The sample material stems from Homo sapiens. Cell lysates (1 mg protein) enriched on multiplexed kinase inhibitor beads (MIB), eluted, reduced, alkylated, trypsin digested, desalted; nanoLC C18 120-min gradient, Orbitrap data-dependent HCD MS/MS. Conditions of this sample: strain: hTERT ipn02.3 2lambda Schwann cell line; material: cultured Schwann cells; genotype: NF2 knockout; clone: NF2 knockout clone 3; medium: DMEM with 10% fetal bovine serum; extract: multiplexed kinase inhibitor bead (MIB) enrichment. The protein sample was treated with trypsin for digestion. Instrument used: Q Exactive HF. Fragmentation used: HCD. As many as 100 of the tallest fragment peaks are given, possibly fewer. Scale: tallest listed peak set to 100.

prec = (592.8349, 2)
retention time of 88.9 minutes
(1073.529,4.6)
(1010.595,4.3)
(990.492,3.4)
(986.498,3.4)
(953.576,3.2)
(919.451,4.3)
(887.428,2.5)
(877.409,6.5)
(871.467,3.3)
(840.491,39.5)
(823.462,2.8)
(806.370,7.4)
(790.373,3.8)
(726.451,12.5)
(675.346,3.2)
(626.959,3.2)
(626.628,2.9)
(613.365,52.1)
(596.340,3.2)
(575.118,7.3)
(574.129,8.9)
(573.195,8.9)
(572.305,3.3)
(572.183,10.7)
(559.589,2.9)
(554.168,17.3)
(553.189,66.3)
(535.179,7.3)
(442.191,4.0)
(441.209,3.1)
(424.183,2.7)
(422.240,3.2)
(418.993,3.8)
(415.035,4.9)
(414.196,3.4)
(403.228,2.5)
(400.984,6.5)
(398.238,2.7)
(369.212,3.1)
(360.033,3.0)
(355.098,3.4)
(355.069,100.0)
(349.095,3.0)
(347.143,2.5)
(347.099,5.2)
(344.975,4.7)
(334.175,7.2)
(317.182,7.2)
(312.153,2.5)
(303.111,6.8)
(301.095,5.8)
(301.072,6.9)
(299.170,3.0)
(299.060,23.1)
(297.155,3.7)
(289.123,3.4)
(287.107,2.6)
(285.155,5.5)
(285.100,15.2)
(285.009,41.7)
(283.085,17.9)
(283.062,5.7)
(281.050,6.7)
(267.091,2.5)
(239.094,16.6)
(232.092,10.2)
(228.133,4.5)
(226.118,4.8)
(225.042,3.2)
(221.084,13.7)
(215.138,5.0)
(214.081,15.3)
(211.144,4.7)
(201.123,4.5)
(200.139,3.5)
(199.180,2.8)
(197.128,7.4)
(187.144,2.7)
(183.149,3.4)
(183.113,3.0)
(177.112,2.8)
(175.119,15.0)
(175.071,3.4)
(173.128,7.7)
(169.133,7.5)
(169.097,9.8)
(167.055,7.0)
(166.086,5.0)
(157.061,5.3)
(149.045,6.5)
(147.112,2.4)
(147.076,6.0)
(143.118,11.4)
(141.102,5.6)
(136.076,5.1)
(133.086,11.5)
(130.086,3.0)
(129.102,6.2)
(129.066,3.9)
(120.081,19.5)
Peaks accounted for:
- 147.08: a2
- 157.06: b2-H2O
- 175.07: b2
- 175.12: y1
- 214.08: b3-H2O
- 232.09: b3
- 285.16: GIN internal
- 398.24: GINL internal
- 403.23: y3
- 441.21: b5-H2O
- 442.19: b5-NH3
- 572.31: b6
- 596.34: y5-NH3
- 613.37: y5
- 726.45: y6
- 823.46: y7-NH3
- 840.49: y7
- 953.58: y8
- 1010.60: y9
Assignment: SSGINLPLLDR
Certainty: 0.99
Calculated mass: 1183.6561 Da
Matched intensity: 22%
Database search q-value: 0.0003
Protein: Ephrin type-B receptor 2 (EPHB2, P29323)
Organism: Homo sapiens
Neutral mass: 1183.655 Da
Termini: one end was not made by the enzyme